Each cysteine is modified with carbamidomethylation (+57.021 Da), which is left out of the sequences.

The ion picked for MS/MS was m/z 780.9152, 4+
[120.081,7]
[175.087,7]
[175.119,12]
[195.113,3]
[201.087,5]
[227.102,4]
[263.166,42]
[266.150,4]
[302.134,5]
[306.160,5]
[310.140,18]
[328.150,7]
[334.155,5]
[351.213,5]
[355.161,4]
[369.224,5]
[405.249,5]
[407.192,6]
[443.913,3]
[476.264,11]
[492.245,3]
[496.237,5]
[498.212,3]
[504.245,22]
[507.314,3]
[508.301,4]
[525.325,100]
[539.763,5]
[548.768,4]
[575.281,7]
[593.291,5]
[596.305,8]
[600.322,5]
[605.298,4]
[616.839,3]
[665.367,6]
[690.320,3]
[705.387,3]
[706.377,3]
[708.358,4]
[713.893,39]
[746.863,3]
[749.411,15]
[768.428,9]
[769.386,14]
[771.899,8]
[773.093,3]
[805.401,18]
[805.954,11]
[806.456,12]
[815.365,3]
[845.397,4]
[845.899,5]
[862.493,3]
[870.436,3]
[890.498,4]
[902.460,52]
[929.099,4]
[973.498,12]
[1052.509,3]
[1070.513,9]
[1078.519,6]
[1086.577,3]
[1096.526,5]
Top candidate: AETPPPPDPPAPETLLAPPPLPSTPDPPRR
Assignment confidence: 90%
Chemical formula: C142H222N36O43 | Explained intensity: 62% | From protein: Proline and serine-rich protein 2 (PROSER2, Q86WR7) | Measured neutral mass: 3119.632 Da | Stretches of unproven order: A1-E2, P7-A11, P12-T14, P20-D26, P27-R29
Assignments:
[120.081,7] ?
[175.087,7] ?
[175.119,12] y1
[195.113,3] internal PP
[201.087,5] b2
[227.102,4] internal PE
[263.166,42] y4^2+
[266.150,4] internal PPA
[302.134,5] b3
[306.160,5] ?
[310.140,18] internal PPD
[328.150,7] internal ETP
[334.155,5] ?
[351.213,5] internal PPR
[355.161,4] ?
[369.224,5] ?
[405.249,5] internal PPPL
[407.192,6] internal PPPD
[443.913,3] y12^3+
[476.264,11] y13^3+
[492.245,3] internal PPAPE
[496.237,5] b5
[498.212,3] ?
[504.245,22] internal PPPPD
[507.314,3] y4-H2O
[508.301,4] y4-NH3
[525.325,100] y4
[539.763,5] ?
[548.768,4] ?
[575.281,7] b6-H2O
[593.291,5] b6
[596.305,8] ?
[600.322,5] ?
[605.298,4] ?
[616.839,3] y11^2+
[665.367,6] y12^2+
[690.320,3] ?
[705.387,3] ?
[706.377,3] ?
[708.358,4] ?
[713.893,39] y13^2+
[746.863,3] ?
[749.411,15] y14^2+
[768.428,9] ?
[769.386,14] ?
[771.899,8] ?
[773.093,3] ?
[805.401,18] ?
[805.954,11] y15^2+
[806.456,12] y15^2+ M+1
[815.365,3] ?
[845.397,4] ?
[845.899,5] ?
[862.493,3] y16^2+
[870.436,3] ?
[890.498,4] ?
[902.460,52] ?
[929.099,4] ?
[973.498,12] ?
[1052.509,3] b11-H2O
[1070.513,9] b11
[1078.519,6] ?
[1086.577,3] ?
[1096.526,5] ?

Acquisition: The sample comes from Homo sapiens. Precursors were fragmented using HCD.